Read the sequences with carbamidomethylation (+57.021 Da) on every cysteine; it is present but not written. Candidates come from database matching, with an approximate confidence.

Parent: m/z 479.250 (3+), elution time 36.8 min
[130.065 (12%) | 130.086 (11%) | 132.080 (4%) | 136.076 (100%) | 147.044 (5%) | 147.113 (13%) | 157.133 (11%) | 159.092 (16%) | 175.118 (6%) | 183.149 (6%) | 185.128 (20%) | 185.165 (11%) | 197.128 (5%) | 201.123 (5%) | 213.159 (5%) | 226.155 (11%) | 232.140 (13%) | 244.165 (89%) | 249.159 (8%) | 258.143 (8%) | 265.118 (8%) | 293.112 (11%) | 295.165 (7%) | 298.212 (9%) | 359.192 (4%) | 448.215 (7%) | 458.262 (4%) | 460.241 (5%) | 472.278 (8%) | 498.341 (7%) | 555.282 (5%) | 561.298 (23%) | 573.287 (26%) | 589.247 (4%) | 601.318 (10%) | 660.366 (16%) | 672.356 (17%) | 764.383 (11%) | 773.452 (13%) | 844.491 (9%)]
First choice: KESLDVYELDPK 99%
Molecular formula: C64H102N14O23
Share of listed intensity explained: 61%
Bond coverage: 9 of 11
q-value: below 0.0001
Protein: Acid ceramidase (Asah1, Q9WV54)
Residues: 298-309
Organism: Mus musculus
Observed mass: 1434.728 Da
Annotated peaks:
- y1 +K, 147.113
- y2 +P, 244.165
- y3 +D, 359.192
- y4 +L, 472.278
- y5 +E, 601.318
- y6 +Y, 764.383
- b2 +KE, 258.143
- b4 +SL, 458.262
- b5 +D, 573.287
- b6 +V, 672.356
- y1-NH3, 130.086
- y2-H2O, 226.155
- b5-H2O, 555.282
- int. SL, 201.123
- int. YE-CO, 265.118
- int. YE, 293.112
- Imm-Y, 136.076

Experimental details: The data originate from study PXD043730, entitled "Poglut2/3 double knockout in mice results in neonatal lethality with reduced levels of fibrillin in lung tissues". Sampled organism(s): Mus musculus. The proteins underwent trypsin digestion. The measurements used Q Exactive as the mass spectrometer and HCD for fragmentation.